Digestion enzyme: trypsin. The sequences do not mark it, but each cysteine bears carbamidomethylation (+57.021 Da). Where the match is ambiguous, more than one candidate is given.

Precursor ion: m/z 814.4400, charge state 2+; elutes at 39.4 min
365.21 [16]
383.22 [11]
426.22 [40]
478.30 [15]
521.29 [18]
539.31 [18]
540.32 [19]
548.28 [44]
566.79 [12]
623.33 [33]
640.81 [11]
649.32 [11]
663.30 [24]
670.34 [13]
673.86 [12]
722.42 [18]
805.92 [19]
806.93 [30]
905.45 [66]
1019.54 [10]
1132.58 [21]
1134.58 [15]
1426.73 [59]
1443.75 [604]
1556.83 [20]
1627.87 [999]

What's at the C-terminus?
K, that is, lysine.

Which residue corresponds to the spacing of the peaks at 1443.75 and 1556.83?
For a gap of 113.08, the match is leucine or isoleucine (L/I), with residue mass 113.08.

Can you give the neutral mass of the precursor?
The m/z less the proton mass (1.00728), all multiplied by 2, is 1626.865 Da.

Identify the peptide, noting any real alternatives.
ALPTINIGGKDCQLK
Chance of being right: 99%
Other possibilities: none in contention

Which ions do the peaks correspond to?
548.28  y4
663.30  y5
905.45  y8
1132.58  y10
566.79  y10++
623.33  y11++
673.86  y12++
1443.75  y13
1556.83  y14
383.22  b4
1426.73  y13-NH3
365.21  b4-H2O
478.30  b5-H2O
805.92  parent-NH3++
1627.87  parent
539.31  internal PTINI

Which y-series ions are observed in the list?
y4, y5, y8, y10, y11, y12, y13 and y14.

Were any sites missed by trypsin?
1, after K10.